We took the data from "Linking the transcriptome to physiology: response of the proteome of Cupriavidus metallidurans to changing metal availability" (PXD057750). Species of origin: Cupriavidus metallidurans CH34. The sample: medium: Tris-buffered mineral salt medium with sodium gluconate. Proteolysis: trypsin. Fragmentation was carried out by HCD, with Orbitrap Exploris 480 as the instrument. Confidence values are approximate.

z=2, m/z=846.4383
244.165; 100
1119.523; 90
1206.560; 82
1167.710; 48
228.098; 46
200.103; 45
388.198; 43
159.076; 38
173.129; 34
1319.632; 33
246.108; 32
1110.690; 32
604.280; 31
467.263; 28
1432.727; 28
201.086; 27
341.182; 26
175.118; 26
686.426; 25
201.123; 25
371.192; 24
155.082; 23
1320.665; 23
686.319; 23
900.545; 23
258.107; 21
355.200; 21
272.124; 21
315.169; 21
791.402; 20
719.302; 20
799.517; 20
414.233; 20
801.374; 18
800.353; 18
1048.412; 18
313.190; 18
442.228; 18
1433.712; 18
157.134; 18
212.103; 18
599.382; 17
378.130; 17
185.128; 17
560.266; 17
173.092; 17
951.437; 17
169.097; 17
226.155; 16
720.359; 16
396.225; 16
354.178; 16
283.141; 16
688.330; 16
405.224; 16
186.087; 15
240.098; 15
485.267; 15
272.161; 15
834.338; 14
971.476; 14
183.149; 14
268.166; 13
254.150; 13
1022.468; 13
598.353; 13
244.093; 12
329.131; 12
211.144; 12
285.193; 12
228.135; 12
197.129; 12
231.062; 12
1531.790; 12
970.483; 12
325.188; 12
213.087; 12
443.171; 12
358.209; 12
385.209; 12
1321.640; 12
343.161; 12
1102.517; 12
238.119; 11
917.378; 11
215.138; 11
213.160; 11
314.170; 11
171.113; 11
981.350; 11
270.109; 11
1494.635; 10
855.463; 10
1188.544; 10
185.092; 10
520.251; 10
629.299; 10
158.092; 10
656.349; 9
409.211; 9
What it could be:
1) DDFM(+15.99)GPLTISPTLIR: 90%
PTMs: oxidation on M4
Theoretical neutral mass: 1690.8600 Da
Mass error: +1.2 ppm
Matched intensity: 11%
Cleavages seen: 9 of 14
Protein match: Peptidase M20 dimerisation domain-containing protein (Rmet_4890, Q1LDM4)
Residues: 425-439
Species: Cupriavidus metallidurans
Residues whose order the peaks leave open: P6-L7, P11-I14
Annotation:
y11	1167.710
y10	1110.690
y1	175.118
y6	686.426
y8	900.545
y7	799.517
y5	599.382
b3	378.130
b2	231.062
y1-NH3	158.092